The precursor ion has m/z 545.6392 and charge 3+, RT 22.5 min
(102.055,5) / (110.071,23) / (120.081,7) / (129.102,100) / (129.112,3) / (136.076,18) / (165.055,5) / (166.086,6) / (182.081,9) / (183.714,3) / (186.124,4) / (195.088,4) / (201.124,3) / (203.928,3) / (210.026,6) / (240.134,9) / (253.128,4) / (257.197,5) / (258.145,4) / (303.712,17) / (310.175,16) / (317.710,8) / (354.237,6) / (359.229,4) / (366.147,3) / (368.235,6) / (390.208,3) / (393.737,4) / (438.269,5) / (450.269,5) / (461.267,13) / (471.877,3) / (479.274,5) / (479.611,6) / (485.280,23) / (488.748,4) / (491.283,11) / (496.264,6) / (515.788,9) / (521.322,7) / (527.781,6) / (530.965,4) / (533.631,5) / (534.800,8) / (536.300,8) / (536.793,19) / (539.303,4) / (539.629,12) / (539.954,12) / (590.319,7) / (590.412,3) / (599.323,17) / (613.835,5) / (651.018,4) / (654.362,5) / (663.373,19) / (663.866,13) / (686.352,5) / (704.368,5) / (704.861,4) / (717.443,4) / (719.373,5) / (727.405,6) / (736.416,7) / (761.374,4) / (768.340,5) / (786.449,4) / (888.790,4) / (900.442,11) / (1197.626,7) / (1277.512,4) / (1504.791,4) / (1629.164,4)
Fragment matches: y1 +Y = 182.081; y2 +K = 310.175; y3 +K = 438.269; y7 = 900.442; y11++ = 704.368; b4 = 521.322; b5++ +L = 317.710; b6++ +T = 368.235; b8++ +GE = 461.267; b9++ +F = 534.800; b10 +E = 1197.626; b10++ = 599.323; b11++ +K = 663.373; b12++ +K = 727.405; b6-H2O = 717.443; b6-H2O++ = 359.229; b10-H2O++ = 590.319; b11-H2O++ = 654.362; precursor-H2O+++ = 539.629; precursor-NH3+++ = 539.954; E immonium = 102.055; H immonium = 110.071; F immonium = 120.081; R immonium = 129.112; Y immonium = 136.076
Best match: VKRHLTGEFEKKY, 98%
Modified residues: none | Theoretical neutral mass: 1633.8940 Da | Bonds covered: 9 of 12 | Protein: GTP-binding nuclear protein Ran (RAN, P62826) | Position in protein: 27-39 | Taxon: Homo sapiens | Observed mass: 1633.896 Da | Stretches of unproven order: V1-K2, R3-H4, G7-E8

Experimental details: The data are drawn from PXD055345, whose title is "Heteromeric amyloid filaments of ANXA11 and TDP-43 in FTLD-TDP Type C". Sample from Homo sapiens. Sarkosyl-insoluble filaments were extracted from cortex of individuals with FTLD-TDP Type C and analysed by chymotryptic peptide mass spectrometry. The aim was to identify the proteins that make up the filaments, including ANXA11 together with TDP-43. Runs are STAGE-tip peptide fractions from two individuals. The sample: material: prefrontal cortex, sarkosyl-insoluble filament extract; clinical group: FTLD-TDP type C; extract: sarkosyl-insoluble, chymotrypsin digest; fraction: 4. The peptides come from proteins digested with chymotrypsin. Precursors were fragmented using HCD; instrument: Q Exactive Plus.